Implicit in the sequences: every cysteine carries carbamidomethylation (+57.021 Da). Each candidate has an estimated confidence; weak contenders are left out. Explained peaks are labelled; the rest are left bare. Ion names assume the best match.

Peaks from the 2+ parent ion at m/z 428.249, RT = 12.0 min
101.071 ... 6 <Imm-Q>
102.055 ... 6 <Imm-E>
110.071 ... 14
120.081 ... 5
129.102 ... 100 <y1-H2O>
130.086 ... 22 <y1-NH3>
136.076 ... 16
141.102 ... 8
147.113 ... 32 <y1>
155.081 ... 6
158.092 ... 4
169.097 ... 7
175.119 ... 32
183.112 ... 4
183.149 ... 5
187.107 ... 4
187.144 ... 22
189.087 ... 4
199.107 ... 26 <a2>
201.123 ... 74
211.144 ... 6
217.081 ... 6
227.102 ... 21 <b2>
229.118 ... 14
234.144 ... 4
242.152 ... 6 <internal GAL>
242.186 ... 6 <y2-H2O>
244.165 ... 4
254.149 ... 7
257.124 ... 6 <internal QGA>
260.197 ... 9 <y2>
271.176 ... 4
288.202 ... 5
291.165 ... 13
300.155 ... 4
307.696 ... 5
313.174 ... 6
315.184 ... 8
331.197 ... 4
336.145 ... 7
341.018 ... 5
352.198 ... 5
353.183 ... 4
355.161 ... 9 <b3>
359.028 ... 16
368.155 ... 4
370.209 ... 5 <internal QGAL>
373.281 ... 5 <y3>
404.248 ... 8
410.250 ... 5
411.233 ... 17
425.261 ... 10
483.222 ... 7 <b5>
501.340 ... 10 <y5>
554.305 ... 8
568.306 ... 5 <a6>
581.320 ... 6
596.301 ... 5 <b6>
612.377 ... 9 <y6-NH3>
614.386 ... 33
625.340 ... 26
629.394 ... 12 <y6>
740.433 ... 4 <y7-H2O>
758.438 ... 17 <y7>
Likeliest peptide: PEQGALLK (near certain, 99%)
Chemical formula: C38H66N10O12
Intensity explained: 42%
Cleavages seen: 6 of 7
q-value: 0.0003
Measured neutral mass: 854.483 Da
Specificity: one end was not made by the enzyme

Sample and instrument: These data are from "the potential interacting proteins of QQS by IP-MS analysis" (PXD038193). The biological material was derived from Arabidopsis thaliana. Experimental condition: material: anthers; time: flower stage 12-15; genotype: wild type; extract: anti-FLAG immunoprecipitation. Digestion enzyme: trypsin. MS instrument: LTQ | fragmentation: HCD.